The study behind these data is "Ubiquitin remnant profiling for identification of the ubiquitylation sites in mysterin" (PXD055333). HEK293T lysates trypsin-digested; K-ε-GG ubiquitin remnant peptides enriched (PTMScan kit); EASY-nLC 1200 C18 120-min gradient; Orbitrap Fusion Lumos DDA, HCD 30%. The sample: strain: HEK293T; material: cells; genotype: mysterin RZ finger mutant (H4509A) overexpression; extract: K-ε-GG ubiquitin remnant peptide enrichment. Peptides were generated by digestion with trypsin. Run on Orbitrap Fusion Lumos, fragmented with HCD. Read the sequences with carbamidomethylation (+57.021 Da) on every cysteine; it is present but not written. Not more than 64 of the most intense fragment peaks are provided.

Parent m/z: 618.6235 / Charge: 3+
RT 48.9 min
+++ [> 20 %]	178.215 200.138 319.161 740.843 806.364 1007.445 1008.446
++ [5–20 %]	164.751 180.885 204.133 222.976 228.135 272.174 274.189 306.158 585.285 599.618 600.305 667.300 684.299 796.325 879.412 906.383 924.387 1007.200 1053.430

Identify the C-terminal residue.
Arginine, R.

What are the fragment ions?
306.158 -> y_2+, 667.300 -> y_5+, 796.325 -> y_6+, 924.387 -> y_7+, 1053.430 -> y_8+, 684.299 -> y_11++, 740.843 -> y_12++, 806.364 -> y_13++, 906.383 -> y_7-H2O+, 585.285 -> b_9-H2O++

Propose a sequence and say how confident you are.
1. K(+114.04)MLDAKEQEMTEMR (firm)

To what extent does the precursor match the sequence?
Calculation gives m/z 618.6233, hence an error of +0.3 ppm.

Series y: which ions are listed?
y2, y5, y6, y7, y8, y11, y12 and y13.